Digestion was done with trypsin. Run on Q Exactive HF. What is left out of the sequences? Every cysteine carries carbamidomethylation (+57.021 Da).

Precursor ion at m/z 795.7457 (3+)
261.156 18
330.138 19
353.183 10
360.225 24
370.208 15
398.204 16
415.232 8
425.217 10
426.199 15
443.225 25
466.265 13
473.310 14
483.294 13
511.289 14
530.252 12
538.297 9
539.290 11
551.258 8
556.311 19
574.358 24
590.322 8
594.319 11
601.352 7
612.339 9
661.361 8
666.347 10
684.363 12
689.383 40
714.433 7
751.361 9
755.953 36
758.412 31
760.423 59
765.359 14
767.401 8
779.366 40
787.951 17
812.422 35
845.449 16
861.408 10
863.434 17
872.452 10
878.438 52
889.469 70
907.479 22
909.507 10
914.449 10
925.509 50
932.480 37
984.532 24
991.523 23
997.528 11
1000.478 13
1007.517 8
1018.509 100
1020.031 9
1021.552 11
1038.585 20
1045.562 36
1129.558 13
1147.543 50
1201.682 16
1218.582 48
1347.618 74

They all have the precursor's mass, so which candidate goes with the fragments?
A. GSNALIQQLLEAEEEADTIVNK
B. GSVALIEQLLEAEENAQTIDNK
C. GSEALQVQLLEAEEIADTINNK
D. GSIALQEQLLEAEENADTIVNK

A.

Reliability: near certain
Fragment annotation:
ion	m/z
y2	261.156
b4	330.138
y3	360.225
internal IQQ	370.208
a5	415.232
b5-H2O	425.217
b5-NH3	426.199
b5	443.225
y4	473.310
internal LIQQ	483.294
b6-H2O	538.297
b6-NH3	539.290
b6	556.311
y5	574.358
b7-H2O	666.347
b7	684.363
y6	689.383
y7	760.423
b8	812.422
y8-NH3	872.452
y8	889.469
b9	925.509
y9-H2O	1000.478
y9	1018.509
y18-NH3^2	1020.031
b10-NH3	1021.552
b10	1038.585
y10-H2O	1129.558
y10	1147.543
y11	1218.582
y12	1347.618